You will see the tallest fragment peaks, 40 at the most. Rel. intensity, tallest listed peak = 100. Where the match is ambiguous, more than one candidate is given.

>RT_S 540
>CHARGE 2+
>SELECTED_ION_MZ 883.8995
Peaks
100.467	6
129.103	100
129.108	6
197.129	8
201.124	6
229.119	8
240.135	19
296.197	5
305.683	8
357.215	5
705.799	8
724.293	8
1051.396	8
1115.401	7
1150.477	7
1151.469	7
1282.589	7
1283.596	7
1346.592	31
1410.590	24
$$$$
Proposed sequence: VEKPVVEM[Oxidation]DGDEM[Oxidation]TR
Match probability: 90%
Other possibilities: none
PTMs: oxidation on M8 and oxidation on M13
Molecular formula: C71H119N19O29S2
Calculated mass: 1765.7863 Da
Intensity explained: 41%
Bond coverage: 4 of 14
Protein match: Isocitrate dehydrogenase [NADP], mitochondrial (Idh2, P54071)
Species: Mus musculus
Neutral mass: 1765.784 Da
Order not shown by the fragments: V1-E2, P4-V6, E7-D9, G10-R15
Peak labels: y6 (724.293); y9 (1115.401); y12 (1410.590); y12²⁺ (705.799); b2 (229.119); b3 (357.215); y9-CH4SO (1051.396); y10-CH4SO (1150.477); y12-CH4SO (1346.592); a2 (201.124); int PVV (296.197)

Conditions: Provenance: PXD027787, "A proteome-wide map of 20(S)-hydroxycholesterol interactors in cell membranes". Species of origin: Mus musculus. Conditions of this sample: strain: NIH3T3; material: cell lysate; extract: biotinylated 20(S)-hydroxycholesterol probe pulldown. Proteolysis was carried out with trypsin. The spectra were recorded with HCD fragmentation.